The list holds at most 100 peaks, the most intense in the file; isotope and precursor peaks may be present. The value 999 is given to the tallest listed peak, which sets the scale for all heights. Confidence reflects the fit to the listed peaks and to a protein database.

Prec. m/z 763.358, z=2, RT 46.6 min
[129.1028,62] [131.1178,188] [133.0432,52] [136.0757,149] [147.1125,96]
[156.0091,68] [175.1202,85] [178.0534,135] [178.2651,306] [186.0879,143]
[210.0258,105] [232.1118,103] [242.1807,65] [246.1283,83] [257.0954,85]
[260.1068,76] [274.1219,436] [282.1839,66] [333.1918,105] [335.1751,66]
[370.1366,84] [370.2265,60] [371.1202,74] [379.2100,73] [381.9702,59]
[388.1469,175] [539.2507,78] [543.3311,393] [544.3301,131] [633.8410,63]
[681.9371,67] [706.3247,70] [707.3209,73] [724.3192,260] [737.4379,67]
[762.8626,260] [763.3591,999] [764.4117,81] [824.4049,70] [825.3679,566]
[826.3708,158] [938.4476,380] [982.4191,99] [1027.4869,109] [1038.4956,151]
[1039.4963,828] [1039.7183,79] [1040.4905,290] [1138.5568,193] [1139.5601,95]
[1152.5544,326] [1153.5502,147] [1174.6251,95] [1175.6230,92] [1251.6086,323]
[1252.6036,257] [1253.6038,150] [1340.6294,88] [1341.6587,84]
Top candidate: ANSDVTLTNAC[Carbamidomethyl]GFR (0.99)
Monoisotopic mass: 1524.6991 Da
Bond coverage: 8 of 13
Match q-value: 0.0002
Protein: RNA binding motif 31, Y-linked (Rbm31y, Q9D3U4)
Residues: 260-273
Observed mass: 1524.701 Da
Order not shown by the fragments: A1-N2, S3-D4, N9-C11, G12-F13
Peak identities:
| m/z | ion |
|---|---|
| 763.36 | prec++ |
| 1039.50 | y9 |
| 825.37 | y7 |
| 938.45 | y8 |
| 1040.49 | y9 isotope |
| 724.32 | y6 |
| 1138.56 | y10 |
| 388.15 | b4 |
| 826.37 | y7 isotope |
| 186.09 | b2 |
| 1139.56 | y10 isotope |
| 1340.63 | y12 |
| 175.12 | y1 |
| 370.14 | b4-H2O |
| 371.12 | b4-NH3 |
| 379.21 | y3 |
| 133.04 | imm. C(cam) |

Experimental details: Source organism: Mus musculus. Conditions of this sample: material: testis; time: 4 weeks postnatal; extract: 80S ribosome (monosome) proteins. Digestion enzyme: trypsin. Instrument = Orbitrap Fusion Lumos; fragmentation = HCD.